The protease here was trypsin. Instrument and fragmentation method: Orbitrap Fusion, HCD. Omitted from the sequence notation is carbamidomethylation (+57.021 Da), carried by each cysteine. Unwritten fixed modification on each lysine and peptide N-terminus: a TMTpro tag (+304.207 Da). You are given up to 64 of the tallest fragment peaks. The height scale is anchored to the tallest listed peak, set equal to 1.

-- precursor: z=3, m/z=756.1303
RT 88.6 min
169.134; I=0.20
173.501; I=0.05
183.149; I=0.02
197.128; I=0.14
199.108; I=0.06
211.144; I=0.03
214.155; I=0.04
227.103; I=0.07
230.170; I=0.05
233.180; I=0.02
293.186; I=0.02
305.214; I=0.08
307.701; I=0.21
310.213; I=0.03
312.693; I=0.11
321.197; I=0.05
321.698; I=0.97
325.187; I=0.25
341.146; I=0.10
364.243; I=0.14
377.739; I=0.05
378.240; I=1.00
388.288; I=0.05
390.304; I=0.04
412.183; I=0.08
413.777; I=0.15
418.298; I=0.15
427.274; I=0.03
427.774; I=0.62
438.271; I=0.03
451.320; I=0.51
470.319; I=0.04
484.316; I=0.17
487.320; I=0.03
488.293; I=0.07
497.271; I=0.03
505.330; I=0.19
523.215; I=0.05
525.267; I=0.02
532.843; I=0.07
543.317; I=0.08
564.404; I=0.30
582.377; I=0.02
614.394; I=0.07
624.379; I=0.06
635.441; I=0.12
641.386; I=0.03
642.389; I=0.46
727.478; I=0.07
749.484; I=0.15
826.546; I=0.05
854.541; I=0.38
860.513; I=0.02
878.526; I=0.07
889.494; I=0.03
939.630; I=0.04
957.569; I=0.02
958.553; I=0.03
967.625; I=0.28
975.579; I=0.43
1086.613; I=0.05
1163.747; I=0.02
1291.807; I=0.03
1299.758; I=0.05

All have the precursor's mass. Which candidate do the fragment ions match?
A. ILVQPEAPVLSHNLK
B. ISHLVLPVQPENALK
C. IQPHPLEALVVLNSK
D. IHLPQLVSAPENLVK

ISHLVLPVQPENALK, listed as B. Per candidate, the matched b and y ions number 3 for A, 21 for B, 2 for C and 2 for D.

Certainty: confident
Ion assignments: 451.320 [y1], 564.404 [y2], 635.441 [y3], 749.484 [y4], 878.526 [y5], 975.579 [y6], 488.293 [y6²⁺], 1299.758 [y9], 418.298 [b1], 505.330 [b2], 642.389 [b3], 321.698 [b3²⁺], 378.240 [b4²⁺], 854.541 [b5], 427.774 [b5²⁺], 967.625 [b6], 484.316 [b6²⁺], 532.843 [b7²⁺], 1163.747 [b8], 582.377 [b8²⁺], 1291.807 [b9], 860.513 [y5-H2O], 957.569 [y6-H2O], 958.553 [y6-NH3], 1086.613 [y7-NH3], 543.317 [y7-H2O²⁺], 487.320 [b2-H2O], 624.379 [b3-H2O], 312.693 [b3-H2O²⁺], 390.304 [a1], 614.394 [a3], 826.546 [a5], 939.630 [a6], 169.134 [internal-PV-CO], 183.149 [internal-LP-CO], 197.128 [internal-PV], 199.108 [internal-PE-CO], 211.144 [internal-LP], 227.103 [internal-PE], 310.213 [internal-VLP], 325.187 [internal-PVQ], 341.146 [internal-PEN], 412.183 [internal-PENA], 438.271 [internal-LPVQ], 525.267 [internal-PENAL], 305.214 [intact tag]